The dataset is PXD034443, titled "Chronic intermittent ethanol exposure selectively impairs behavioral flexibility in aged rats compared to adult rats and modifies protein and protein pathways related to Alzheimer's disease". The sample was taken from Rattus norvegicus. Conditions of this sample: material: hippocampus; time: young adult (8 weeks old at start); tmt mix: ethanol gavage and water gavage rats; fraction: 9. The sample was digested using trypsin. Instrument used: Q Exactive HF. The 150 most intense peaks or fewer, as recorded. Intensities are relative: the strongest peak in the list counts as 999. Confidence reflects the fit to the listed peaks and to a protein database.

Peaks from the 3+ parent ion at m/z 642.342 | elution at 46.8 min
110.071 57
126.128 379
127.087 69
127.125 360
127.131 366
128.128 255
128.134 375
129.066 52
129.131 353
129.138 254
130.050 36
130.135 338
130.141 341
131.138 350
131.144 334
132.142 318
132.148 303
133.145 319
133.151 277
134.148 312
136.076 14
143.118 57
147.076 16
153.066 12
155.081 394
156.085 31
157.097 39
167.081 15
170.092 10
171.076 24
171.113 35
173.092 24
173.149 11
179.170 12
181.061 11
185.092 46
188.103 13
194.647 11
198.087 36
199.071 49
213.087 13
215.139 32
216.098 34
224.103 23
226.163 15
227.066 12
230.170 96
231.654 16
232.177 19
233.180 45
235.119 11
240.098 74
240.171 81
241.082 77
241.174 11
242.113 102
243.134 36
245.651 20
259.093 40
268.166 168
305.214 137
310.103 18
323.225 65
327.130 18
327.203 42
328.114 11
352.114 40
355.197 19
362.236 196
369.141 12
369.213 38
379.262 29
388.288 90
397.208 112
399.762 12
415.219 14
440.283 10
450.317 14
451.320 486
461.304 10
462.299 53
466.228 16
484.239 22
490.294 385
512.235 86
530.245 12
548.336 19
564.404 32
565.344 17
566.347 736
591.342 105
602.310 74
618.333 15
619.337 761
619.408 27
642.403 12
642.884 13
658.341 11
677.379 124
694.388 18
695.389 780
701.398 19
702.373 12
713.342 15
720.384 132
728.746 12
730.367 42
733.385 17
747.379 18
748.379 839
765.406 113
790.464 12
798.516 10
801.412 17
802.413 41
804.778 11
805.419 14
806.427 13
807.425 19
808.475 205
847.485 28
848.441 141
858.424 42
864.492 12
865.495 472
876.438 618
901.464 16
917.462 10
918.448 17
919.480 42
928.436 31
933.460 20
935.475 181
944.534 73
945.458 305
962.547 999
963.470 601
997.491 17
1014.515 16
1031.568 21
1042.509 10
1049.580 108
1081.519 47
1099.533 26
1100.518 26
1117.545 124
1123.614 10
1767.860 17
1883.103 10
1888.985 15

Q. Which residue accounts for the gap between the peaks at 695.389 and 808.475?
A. Subtraction gives 113.086, which matches the residue mass of leucine or isoleucine (L/I) (113.084).

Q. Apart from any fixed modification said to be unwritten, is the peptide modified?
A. Yes. Modification(s): a TMTpro tag on the N-terminus and a TMTpro tag on K12.

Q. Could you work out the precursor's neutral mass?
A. It comes to 1924.004 Da, via (m/z − 1.00728) × 3.

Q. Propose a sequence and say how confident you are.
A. (+304.21)-GQEEQSPGLEDK(+304.21) - firm, 99%

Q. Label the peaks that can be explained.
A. reporter ion 126.128 | PG-CO internal 127.087 | reporter ion 127.125 | reporter ion 127.131 | reporter ion 128.128 | reporter ion 128.134 | reporter ion 129.131 | reporter ion 129.138 | reporter ion 130.135 | reporter ion 130.141 | reporter ion 131.138 | reporter ion 131.144 | reporter ion 132.142 | reporter ion 132.148 | reporter ion 133.145 | reporter ion 133.151 | reporter ion 134.148 | GL-CO internal 143.118 | PG internal 155.081 | PG internal 13C 156.085 | SP-CO internal 157.097 | SP-H2O internal 167.081 | GL internal 171.113 | SP internal 185.092 | QS-CO internal 188.103 | QS-H2O internal 198.087 | LE-CO internal 215.139 | QS internal 216.098 | SPG-H2O internal 224.103 | y1²⁺ 226.163 | EE-H2O internal 241.082 | SPG internal 242.113 | LE internal 243.134 | EE internal 259.093 | PGL internal 268.166 | cleaved tag 305.214 | SPGL internal 355.197 | b1 362.236 | PGLE internal 397.208 | y1 451.320 | a2 462.299 | b2 490.294 | PGLED internal 512.235 | y2-H2O 548.336 | y2 566.347 | a3 591.342 | b3-NH3 602.310 | b3 619.337 | y3-H2O 677.379 | y3 695.389 | a4 720.384 | b4-H2O 730.367 | b4 748.379 | y4-H2O 790.464 | y4 808.475 | y5-H2O 847.485 | a5 848.441 | b5-H2O 858.424 | y5 865.495 | b5 876.438 | a6 935.475 | y6-H2O 944.534 | b6-H2O 945.458 | y6 962.547 | b6 963.470 | y7-H2O 1031.568 | b7-H2O 1042.509 | y7 1049.580 | b8-H2O 1099.533 | b8-NH3 1100.518 | b8 1117.545